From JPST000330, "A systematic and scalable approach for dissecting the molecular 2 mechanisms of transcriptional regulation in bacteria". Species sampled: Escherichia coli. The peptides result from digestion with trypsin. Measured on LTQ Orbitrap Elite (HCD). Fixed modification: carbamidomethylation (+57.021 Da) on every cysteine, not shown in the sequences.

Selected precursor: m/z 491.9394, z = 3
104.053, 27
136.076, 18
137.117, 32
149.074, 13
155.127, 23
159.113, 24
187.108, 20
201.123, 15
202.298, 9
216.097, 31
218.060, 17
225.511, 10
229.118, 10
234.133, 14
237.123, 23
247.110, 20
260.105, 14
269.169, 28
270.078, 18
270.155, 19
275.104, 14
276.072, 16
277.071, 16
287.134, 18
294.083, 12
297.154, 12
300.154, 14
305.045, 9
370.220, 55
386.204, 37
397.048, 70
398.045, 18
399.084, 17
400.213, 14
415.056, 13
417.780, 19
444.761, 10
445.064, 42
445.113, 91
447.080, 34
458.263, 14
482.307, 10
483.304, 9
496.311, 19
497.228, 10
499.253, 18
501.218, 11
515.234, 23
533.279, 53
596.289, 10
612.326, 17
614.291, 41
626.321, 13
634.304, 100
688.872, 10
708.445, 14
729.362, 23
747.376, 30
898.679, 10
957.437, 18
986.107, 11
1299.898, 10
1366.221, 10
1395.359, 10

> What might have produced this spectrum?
{"VSQALDILTYTNK[Label:13C(6)15N(2)]": "very strong, 99%"}

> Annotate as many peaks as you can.
immonium Y	136.076
y1-H2O	137.117
y1	155.127
a2	159.113
b2	187.108
y2	269.169
SQA internal	287.134
b3-H2O	297.154
ALD internal	300.154
y3	370.220
b4	386.204
SQAL internal	400.213
y4	533.279
b6-H2O	596.289